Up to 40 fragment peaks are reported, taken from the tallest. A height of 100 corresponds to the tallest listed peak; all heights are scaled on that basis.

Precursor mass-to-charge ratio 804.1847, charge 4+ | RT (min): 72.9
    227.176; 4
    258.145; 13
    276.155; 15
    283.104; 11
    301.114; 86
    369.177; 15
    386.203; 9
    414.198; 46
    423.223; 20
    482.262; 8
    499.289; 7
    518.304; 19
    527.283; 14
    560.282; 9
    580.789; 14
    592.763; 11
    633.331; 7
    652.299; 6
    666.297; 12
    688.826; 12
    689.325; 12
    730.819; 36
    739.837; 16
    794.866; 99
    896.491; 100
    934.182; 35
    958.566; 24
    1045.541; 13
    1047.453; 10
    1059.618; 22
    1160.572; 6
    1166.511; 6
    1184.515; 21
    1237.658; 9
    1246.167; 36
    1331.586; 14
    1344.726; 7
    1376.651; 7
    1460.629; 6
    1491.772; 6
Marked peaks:
* 518.304 = y4+
* 633.331 = y5+
* 958.566 = y8+
* 1059.618 = y9+
* 1246.167 = y23++
* 896.491 = y25+++
* 934.182 = y26+++
* 301.114 = b3+
* 414.198 = b4+
* 527.283 = b5+
* 1237.658 = y23-NH3++
* 283.104 = b3-H2O+
* 386.203 = a4+
* 499.289 = a5+
* 227.176 = internal-IL
Ranked matches:
- DGQILPVPNVVVRDVACGANHTLVLDSQKR, 0.90
PTMs: none | Chemical formula: C138H233N43O43S | Matched intensity: 52% | Bond coverage: 8 of 29

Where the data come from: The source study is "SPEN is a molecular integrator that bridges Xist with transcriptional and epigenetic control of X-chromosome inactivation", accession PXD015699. This one is from Mus musculus. Conditions of this sample: material: nuclear extract; extract: GFP-trap immunoprecipitate. Protease used: trypsin. The mass spectrometer used was Q Exactive HF-X, with HCD as the fragmentation method.